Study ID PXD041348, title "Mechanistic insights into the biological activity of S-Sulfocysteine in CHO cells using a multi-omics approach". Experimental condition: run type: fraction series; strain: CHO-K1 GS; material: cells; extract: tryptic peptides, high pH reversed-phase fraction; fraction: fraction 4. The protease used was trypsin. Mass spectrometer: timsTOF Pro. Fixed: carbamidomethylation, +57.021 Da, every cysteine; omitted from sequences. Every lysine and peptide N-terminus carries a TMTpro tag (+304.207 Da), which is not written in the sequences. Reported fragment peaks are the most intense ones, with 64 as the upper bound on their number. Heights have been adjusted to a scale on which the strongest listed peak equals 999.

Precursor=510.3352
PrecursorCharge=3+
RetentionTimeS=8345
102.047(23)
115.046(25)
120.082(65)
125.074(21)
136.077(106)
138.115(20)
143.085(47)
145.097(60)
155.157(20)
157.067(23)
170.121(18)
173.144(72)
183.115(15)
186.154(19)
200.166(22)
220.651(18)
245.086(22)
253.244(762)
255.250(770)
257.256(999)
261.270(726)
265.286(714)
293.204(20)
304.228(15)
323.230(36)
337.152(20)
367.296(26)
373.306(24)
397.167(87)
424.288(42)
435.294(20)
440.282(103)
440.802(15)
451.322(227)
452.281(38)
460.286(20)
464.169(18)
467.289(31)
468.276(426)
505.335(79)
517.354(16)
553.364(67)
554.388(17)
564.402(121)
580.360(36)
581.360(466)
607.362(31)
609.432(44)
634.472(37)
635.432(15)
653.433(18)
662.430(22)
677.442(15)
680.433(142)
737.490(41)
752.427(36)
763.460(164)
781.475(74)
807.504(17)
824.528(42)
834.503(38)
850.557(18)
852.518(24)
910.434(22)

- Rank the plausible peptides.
  YLVTALIK
Probability: 99%

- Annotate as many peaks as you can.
  - b2, 581.360
- b1, 468.276
- y1, 451.322
- b4-H2O, 763.460
- b3, 680.433
- y2, 564.402
- imm. Y, 136.077
- a1, 440.282
- b4, 781.475
- a2, 553.364
- b5-H2O, 834.503
- b5, 852.518